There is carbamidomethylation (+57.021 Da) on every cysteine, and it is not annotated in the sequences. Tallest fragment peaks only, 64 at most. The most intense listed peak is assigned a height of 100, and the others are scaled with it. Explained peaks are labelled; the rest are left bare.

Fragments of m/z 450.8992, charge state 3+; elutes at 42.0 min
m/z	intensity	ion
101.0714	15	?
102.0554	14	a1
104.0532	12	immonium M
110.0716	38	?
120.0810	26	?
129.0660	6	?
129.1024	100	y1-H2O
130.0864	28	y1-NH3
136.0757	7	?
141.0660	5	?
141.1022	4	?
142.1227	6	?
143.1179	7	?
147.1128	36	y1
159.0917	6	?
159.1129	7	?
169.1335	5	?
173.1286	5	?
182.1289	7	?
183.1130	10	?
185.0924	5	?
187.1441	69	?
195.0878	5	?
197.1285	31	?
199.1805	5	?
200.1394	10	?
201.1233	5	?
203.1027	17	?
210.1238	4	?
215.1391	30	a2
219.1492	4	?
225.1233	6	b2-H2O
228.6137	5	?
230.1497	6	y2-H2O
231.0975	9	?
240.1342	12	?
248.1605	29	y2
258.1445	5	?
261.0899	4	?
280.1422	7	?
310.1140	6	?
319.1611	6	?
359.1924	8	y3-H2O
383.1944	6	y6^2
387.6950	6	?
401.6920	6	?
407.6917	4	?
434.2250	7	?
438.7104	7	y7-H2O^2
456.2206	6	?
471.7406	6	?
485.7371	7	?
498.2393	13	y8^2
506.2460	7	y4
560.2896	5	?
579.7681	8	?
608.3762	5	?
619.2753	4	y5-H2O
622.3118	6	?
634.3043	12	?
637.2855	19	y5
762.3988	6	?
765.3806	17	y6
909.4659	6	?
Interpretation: ELITEKMEETK [99%]
Chemical formula: C57H99N13O22S
Monoisotopic mass: 1349.6748 Da
Mass error: +0.7 ppm
Bonds covered: 6 of 10
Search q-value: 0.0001
From protein: Protein FAM210A (Fam210a, Q8BGY7)
Observed mass: 1349.676 Da
Order not shown by the fragments: E1-I3, T4-E5
Likely co-fragmented peptide: TLQVFKAETGEK [z=3] - 434.23 [y4] | 634.30 [y6] | 762.40 [y7] | 909.47 [y8]

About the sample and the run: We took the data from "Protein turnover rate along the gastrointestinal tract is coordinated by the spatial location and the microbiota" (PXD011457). The sample derives from Mus musculus. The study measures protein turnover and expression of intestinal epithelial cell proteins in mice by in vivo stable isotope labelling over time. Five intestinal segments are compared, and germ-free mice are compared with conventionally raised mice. The proteins had been digested by trypsin. Fragmentation was carried out by HCD.